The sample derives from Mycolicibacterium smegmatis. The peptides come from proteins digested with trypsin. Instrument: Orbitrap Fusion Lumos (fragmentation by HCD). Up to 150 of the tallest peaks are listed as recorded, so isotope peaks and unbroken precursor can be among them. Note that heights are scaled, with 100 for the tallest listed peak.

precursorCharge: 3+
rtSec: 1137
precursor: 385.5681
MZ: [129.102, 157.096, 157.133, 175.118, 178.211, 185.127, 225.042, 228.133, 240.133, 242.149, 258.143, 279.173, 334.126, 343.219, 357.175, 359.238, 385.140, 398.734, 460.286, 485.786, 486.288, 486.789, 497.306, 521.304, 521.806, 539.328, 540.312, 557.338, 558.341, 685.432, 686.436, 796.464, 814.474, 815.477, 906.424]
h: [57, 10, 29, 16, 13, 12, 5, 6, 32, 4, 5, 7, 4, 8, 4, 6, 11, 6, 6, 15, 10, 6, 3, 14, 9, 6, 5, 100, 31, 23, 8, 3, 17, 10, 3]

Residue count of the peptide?
It contains 11 residues.

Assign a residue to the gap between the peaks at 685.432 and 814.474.
gap=129.042; residue=glutamate (E); residue mass=129.043

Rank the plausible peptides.
LAGVEKPTALR
Conf.: almost certain
Competing matches: n/a

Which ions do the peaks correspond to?
129.10  internal GV-CO
157.10  internal GV
157.13  a2
175.12  y1
185.13  b2
228.13  internal AGV
240.13  internal EK-H2O
242.15  b3
258.14  internal EK
279.17  y5++
343.22  y6++
357.18  internal AGVE
359.24  y3
398.73  b8++
460.29  y4
485.79  y9++
486.29  y9++ isotope
486.79  y9++ 2nd isotope
521.30  y10++
521.81  y10++ isotope
539.33  y5-H2O
540.31  y5-NH3
557.34  y5
558.34  y5 isotope
685.43  y6
686.44  y6 isotope
814.47  y7
815.48  y7 isotope

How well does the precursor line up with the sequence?
Against the calculated m/z of 385.5679, the error is +0.5 ppm.

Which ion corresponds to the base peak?
Peak m/z 557.338 -> y5: the last 5 residues (PTALR), charge 1+.